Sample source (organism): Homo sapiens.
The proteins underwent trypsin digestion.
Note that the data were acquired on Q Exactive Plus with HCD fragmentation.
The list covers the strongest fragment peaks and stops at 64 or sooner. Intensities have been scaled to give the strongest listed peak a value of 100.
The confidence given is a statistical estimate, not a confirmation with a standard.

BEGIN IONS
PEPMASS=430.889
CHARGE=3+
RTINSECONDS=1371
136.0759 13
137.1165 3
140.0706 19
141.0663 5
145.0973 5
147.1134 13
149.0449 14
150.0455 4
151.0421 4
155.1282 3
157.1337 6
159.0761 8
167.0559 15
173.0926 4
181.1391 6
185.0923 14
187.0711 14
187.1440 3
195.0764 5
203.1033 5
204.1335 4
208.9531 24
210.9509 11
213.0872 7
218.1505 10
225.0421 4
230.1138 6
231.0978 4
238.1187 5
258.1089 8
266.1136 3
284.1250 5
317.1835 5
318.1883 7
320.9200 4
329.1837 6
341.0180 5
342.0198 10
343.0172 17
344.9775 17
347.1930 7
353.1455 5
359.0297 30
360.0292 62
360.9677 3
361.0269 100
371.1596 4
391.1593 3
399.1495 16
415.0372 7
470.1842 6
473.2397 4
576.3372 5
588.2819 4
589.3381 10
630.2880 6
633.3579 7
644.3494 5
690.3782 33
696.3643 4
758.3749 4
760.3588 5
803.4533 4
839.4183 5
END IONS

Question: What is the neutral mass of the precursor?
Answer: 1289.645 Da [(m/z − 1.00728) × 3].

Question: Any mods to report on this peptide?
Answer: Yes, the following: a diglycine remnant of ubiquitin on K8.

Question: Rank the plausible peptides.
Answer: ETADAITK(gg)EAK
Reliability: 0.99

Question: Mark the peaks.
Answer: y5 (690.38), b4-H2O (399.15), y1 (147.11), y2 (218.15), b2-H2O (213.09), y3 (347.19), b5-H2O (470.18), y3-H2O (329.18), b3-H2O (284.13), a2 (203.10), b2 (231.10)

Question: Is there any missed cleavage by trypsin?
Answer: Zero.

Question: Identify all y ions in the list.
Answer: y1, y2, y3 and y5.

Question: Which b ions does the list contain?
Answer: b2.

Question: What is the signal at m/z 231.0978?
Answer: m/z 231.0978 is due to b2, that is, the first 2 residues (ET), charge 1+.